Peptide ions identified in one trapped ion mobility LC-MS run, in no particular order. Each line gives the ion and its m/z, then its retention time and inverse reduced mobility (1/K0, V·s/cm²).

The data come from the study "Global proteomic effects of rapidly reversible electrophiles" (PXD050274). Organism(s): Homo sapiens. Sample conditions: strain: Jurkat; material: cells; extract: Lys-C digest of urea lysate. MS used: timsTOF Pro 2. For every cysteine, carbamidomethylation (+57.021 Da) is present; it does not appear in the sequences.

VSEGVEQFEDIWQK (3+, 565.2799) RT 39.2 min; 1/K0 = 0.820
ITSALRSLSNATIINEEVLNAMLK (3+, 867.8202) RT 47.7 min; 1/K0 = 1.129
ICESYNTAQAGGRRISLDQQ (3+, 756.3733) RT 24.5 min; 1/K0 = 0.906
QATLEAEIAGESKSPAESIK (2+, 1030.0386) RT 29.5 min; 1/K0 = 1.239
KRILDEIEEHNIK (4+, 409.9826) RT 25.0 min; 1/K0 = 0.733
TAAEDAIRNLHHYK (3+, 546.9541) RT 23.0 min; 1/K0 = 0.830
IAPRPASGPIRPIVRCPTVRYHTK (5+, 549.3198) RT 21.6 min; 1/K0 = 0.918
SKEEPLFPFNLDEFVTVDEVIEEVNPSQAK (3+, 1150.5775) RT 55.9 min; 1/K0 = 1.110
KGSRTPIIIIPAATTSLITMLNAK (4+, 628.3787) RT 46.1 min; 1/K0 = 0.968
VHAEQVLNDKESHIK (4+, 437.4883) RT 18.0 min; 1/K0 = 0.741
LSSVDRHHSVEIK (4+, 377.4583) RT 15.8 min; 1/K0 = 0.722
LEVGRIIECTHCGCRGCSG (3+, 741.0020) RT 25.4 min; 1/K0 = 0.939
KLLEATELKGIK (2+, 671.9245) RT 25.1 min; 1/K0 = 1.008
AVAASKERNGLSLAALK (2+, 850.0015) RT 24.8 min; 1/K0 = 1.118
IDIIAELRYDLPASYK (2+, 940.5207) RT 43.5 min; 1/K0 = 1.191
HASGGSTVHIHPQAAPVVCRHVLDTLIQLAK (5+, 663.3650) RT 36.5 min; 1/K0 = 1.014
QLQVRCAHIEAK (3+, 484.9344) RT 18.6 min; 1/K0 = 0.816
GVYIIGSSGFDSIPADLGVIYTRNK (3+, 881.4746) RT 45.4 min; 1/K0 = 1.115
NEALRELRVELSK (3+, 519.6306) RT 28.4 min; 1/K0 = 0.808
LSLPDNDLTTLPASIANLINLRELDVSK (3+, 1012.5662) RT 54.1 min; 1/K0 = 1.081
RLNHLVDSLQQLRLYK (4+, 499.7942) RT 33.2 min; 1/K0 = 0.826
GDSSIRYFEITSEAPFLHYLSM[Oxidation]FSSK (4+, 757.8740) RT 48.7 min; 1/K0 = 0.984
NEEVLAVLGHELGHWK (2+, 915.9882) RT 40.1 min; 1/K0 = 1.202
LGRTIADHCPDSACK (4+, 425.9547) RT 16.2 min; 1/K0 = 0.782
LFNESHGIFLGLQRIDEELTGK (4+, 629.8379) RT 44.8 min; 1/K0 = 0.909
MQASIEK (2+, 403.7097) RT 16.6 min; 1/K0 = 0.761
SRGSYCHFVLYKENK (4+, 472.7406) RT 21.6 min; 1/K0 = 0.797
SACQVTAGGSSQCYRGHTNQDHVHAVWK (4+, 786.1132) RT 19.5 min; 1/K0 = 0.992
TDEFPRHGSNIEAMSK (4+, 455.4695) RT 21.3 min; 1/K0 = 0.814
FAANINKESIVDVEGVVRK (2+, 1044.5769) RT 31.5 min; 1/K0 = 1.216
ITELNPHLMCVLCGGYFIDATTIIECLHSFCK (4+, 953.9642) RT 55.1 min; 1/K0 = 1.094
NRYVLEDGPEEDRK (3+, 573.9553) RT 19.7 min; 1/K0 = 0.850
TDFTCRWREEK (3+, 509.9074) RT 21.7 min; 1/K0 = 0.760
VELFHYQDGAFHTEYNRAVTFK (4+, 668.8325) RT 32.9 min; 1/K0 = 0.920
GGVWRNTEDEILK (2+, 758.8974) RT 28.4 min; 1/K0 = 1.048
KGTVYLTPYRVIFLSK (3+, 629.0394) RT 36.3 min; 1/K0 = 0.922
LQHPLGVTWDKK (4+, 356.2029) RT 23.5 min; 1/K0 = 0.712
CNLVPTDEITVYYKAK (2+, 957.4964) RT 33.4 min; 1/K0 = 1.162
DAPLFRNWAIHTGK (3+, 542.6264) RT 32.9 min; 1/K0 = 0.814
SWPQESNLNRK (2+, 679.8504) RT 20.9 min; 1/K0 = 0.988
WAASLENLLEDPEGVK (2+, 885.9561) RT 44.1 min; 1/K0 = 1.106
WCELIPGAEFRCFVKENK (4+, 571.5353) RT 36.9 min; 1/K0 = 0.861
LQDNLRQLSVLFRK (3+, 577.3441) RT 34.9 min; 1/K0 = 0.871
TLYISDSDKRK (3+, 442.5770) RT 17.0 min; 1/K0 = 0.739
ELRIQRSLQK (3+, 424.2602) RT 19.2 min; 1/K0 = 0.762
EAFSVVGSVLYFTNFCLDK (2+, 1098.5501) RT 55.0 min; 1/K0 = 1.227
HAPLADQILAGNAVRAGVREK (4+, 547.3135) RT 27.2 min; 1/K0 = 0.850
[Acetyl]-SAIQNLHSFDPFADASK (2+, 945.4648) RT 42.8 min; 1/K0 = 1.173
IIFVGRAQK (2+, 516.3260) RT 22.8 min; 1/K0 = 0.879
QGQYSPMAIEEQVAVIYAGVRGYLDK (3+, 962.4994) RT 54.0 min; 1/K0 = 1.172
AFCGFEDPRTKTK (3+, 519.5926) RT 22.7 min; 1/K0 = 0.785
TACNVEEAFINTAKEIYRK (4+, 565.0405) RT 39.2 min; 1/K0 = 0.802
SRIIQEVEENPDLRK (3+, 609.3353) RT 24.5 min; 1/K0 = 0.885